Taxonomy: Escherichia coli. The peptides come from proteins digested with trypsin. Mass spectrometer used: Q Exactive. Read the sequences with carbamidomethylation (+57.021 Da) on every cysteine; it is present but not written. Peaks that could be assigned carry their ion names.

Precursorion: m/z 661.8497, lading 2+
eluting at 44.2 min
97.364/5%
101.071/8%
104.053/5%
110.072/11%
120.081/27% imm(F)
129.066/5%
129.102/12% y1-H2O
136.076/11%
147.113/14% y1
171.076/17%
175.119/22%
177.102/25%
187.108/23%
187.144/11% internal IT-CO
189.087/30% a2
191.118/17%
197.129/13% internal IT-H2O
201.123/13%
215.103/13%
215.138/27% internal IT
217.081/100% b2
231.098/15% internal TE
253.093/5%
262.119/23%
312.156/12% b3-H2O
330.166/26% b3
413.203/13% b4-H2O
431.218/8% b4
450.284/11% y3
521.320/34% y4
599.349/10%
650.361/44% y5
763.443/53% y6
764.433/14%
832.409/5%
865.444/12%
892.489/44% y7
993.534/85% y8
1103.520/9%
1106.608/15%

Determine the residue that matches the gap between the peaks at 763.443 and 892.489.
The gap comes to 129.046. The residue that fits is glutamate (E), residue mass 129.043.

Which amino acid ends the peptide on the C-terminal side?
Lysine, symbol K.

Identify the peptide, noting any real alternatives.
TDITELEAFRK [almost certain, 99%]